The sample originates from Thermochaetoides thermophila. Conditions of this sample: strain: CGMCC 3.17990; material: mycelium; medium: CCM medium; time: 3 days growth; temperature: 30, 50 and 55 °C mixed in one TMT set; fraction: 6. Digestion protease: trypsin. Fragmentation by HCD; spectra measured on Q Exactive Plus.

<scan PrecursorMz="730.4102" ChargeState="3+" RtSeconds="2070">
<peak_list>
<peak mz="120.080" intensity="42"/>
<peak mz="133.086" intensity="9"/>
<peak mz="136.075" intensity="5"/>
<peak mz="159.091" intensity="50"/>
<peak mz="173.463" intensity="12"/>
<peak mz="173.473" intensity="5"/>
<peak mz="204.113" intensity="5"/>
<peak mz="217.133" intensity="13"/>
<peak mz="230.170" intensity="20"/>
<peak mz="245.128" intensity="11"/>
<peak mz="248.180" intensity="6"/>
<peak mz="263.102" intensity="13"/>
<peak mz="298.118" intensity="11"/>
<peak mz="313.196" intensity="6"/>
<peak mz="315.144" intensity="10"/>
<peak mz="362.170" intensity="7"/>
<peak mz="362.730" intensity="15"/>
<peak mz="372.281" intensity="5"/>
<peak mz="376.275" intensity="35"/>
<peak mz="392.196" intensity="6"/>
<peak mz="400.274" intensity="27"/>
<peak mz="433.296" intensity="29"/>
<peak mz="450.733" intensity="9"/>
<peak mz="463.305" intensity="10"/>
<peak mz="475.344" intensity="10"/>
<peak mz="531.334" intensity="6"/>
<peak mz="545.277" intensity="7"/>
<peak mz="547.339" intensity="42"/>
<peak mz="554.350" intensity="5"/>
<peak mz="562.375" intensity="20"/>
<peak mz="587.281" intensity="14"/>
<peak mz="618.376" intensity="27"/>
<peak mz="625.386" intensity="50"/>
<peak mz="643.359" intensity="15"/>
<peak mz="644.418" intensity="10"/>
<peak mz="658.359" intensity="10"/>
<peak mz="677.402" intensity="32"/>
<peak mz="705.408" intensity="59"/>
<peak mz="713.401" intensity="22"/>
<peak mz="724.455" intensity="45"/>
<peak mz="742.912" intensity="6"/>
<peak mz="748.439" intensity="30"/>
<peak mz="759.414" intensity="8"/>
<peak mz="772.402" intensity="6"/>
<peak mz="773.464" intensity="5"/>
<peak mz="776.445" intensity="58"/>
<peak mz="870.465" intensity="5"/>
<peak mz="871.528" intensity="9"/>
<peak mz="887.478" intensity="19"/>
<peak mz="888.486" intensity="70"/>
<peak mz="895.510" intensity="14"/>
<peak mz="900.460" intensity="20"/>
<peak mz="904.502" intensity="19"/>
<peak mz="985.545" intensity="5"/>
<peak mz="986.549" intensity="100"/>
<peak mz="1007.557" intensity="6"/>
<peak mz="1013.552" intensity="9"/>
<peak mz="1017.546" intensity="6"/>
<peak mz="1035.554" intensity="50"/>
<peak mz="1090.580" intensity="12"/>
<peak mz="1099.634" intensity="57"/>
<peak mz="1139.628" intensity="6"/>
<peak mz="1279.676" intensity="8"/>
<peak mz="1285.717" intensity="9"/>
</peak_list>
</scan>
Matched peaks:
- y1 +K[TMT6plex], 376.275
- y2 +G, 433.296
- y3 +N, 547.339
- y4 +A, 618.376
- y5 +S, 705.408
- y6 +A, 776.445
- y7 +Q, 904.502
- y8 +W, 1090.580
- b2 +[TMT6plex]-GI, 400.274
- b4 +PG, 554.350
- b5 +A, 625.386
- b6 +V, 724.455
- b7 +F, 871.528
- b8 +D, 986.549
- b9 +I, 1099.634
- b10 +W, 1285.717
- y6-NH3, 759.414
- y7-NH3, 887.478
- a2, 372.281
- int. FD, 263.102
- int. WQ, 315.144
- int. VFD, 362.170
- int. PGAVFD, 587.281
- immonium F, 120.080
- immonium W, 159.091
- tag ion, 230.170
Peptide candidates:
- [TMT6plex]-GIPGAVFDIWQASANGK[TMT6plex], near certain
Modified residues: a TMT 6/10/11-plex tag on the N-terminus and a TMT 6/10/11-plex tag on K17; Elemental formula: C95[13C]8H159N23[15N]2O27; Monoisotopic mass: 2188.2046 Da; Precursor neutral mass: 2188.209 Da; Residues whose order the peaks leave open: G1-I2, P3-G4